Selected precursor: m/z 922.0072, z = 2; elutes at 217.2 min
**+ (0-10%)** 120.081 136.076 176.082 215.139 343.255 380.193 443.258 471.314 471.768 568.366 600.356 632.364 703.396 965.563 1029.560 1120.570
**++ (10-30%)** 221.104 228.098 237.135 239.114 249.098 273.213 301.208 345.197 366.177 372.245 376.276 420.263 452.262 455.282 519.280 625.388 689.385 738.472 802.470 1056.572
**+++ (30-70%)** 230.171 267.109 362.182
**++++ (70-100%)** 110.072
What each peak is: 110.072 is Imm-H, 230.171 is tag ion, 362.182 is int. HEI-H2O, 625.388 is b5-CH4SO, 301.208 is b1, 372.245 is b2, 689.385 is b5, 738.472 is b6-CH4SO, 455.282 is b3-CH4SO, 802.470 is b6, 273.213 is a1, 519.280 is b3, 366.177 is int. VHE, 1056.572 is b9-CH4SO, 568.366 is b4-CH4SO, 632.364 is b4, 380.193 is int. HEI, 1120.570 is b9
Putative peptide: [TMT6plex]-AAM[Oxidation]LGITGC[Carbamidomethyl]LVHEIL
Certainty: 50%
Close rivals: [TMT6plex]-AAM[Oxidation]LGITGC[Carbamidomethyl]LVHELL (50%)
Mass alone cannot separate the I and L versions.

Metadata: The biological material was derived from Emiliania huxleyi. Enzyme: trypsin. The mass spectrometer used was Q Exactive HF, with HCD as the fragmentation method.